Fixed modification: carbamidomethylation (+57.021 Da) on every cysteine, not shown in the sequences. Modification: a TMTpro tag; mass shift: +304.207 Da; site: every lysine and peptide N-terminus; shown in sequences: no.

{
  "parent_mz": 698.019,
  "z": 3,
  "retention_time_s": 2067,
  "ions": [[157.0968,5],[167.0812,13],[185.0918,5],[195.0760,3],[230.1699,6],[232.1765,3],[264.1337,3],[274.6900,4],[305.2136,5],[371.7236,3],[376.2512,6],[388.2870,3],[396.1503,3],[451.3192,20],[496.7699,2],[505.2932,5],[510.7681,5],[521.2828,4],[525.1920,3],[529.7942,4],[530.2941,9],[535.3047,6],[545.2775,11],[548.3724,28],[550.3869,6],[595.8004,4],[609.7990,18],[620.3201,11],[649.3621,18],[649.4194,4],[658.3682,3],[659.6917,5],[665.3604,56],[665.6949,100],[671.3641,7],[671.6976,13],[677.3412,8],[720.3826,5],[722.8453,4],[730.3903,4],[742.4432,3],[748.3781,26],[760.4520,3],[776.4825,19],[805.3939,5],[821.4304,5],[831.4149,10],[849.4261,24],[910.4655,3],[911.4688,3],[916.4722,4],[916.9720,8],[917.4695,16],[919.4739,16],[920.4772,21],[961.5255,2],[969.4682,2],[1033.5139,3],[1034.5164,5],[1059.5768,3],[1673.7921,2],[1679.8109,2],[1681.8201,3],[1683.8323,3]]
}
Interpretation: TEAREES(ph)EPEVK
Probability: 0.99
Other candidates: none found
Backbone bonds with an ion: 5 of 11; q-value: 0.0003; Taxon: Homo sapiens
Peaks accounted for: intact tag (305.2136) | y1 (451.3192) | b6++ (510.7681) | b2 (535.3047) | b7-H3PO4++ (545.2775) | y2 (550.3869) | b8-H3PO4++ (609.7990) | precursor-H3PO4+++ (665.3604) | precursor-H3PO4+++ isotope (665.6949) | b10-H3PO4++ (722.8453) | y10-H3PO4++ (730.3903) | y4 (776.4825)

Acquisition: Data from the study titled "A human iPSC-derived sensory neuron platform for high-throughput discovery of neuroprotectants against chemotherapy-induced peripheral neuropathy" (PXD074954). The specimen is from Homo sapiens. Sample conditions: run type: fraction series; extract: Fe-NTA phosphopeptide enrichment; fraction: 7. The enzyme used for digestion was trypsin. The mass spectrometer used was Orbitrap Ascend, with HCD as the fragmentation method.